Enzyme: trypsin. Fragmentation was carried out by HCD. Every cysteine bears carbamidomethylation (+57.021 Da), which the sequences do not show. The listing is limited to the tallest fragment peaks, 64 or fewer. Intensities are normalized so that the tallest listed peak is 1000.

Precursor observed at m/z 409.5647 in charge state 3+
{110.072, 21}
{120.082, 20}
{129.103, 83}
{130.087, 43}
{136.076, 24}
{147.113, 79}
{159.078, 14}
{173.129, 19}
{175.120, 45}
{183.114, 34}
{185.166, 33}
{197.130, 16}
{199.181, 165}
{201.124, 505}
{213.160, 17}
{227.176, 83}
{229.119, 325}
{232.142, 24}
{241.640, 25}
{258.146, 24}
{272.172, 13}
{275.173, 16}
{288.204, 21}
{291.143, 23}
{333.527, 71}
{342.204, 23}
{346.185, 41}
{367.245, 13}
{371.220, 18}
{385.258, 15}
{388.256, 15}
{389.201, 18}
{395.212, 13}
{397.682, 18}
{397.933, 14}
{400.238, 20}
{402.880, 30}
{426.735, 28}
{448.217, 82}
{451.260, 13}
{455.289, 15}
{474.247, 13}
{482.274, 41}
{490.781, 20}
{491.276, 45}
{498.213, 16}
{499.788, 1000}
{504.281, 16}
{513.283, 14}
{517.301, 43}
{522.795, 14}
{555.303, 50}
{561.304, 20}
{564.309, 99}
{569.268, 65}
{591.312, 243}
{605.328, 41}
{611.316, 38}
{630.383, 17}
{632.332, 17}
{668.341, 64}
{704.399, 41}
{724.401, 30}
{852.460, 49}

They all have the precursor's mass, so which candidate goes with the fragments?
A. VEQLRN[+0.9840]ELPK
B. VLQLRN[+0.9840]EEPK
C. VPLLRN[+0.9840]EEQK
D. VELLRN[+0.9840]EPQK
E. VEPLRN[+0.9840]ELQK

E (VEPLRN[+0.9840]ELQK).

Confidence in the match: very strong, 99%
Peak assignments:
y1-H2O 129.103
y1-NH3 130.087
y1 147.113
a2 201.124
b2 229.119
y2-NH3 258.146
y2 275.173
y8 3+ 333.527
int(PLR) 367.245
y3 388.256
y7 2+ 451.260
int(PLRN[+0.9840]) 482.274
y8-H2O 2+ 490.781
y8-NH3 2+ 491.276
y8 2+ 499.788
y4 517.301
y9-H2O 2+ 555.303
y9 2+ 564.309
int(PLRN[+0.9840]E) 611.316
y5 632.332
int(PLRN[+0.9840]EL) 724.401